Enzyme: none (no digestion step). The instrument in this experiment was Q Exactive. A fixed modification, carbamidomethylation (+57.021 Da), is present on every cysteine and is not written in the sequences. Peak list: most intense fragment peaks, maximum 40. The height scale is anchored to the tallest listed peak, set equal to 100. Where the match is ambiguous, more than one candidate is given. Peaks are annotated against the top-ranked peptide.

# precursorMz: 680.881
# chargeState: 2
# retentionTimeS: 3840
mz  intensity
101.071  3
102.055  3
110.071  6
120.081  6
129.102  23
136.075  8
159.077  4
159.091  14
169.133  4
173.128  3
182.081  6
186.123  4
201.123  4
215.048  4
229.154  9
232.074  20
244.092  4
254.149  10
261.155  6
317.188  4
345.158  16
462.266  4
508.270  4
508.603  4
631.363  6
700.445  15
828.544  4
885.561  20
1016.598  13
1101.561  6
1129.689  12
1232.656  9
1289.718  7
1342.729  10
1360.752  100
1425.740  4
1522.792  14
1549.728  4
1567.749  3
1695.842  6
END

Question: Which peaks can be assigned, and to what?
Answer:
m/z 129.102: y1-H2O
m/z 232.074: b2
m/z 345.158: b3
m/z 700.445: y6
m/z 828.544: y7
m/z 885.561: y8
m/z 1016.598: y9
m/z 1101.561: b10
m/z 1129.689: y10
m/z 1289.718: y11
m/z 1360.752: parent

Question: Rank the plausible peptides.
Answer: ACLMGKGLNRLK
Certainty: 0.99

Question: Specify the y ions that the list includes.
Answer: y6, y7, y8, y9, y10 and y11.

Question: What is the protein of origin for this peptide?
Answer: Plastin-1 (Pls1, Q3V0K9), residues 619 to 630.